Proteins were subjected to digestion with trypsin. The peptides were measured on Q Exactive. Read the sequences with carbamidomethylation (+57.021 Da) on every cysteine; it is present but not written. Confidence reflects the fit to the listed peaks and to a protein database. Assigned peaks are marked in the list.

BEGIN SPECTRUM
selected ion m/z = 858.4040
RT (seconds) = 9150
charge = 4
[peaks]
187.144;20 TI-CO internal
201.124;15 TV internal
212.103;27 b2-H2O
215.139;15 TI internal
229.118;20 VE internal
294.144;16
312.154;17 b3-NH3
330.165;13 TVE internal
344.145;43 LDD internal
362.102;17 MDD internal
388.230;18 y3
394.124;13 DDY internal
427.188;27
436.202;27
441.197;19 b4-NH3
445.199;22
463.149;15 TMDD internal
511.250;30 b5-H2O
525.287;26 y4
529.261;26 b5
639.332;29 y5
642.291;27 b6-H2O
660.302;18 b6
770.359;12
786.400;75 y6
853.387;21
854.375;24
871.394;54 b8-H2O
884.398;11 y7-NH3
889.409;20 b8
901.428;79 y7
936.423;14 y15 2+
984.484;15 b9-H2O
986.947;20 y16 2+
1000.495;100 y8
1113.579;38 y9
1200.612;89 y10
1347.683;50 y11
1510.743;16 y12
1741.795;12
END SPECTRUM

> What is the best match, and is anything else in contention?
{"QTVEAMQTILDDLTMDDYFSIVDFNHNVR": 0.99}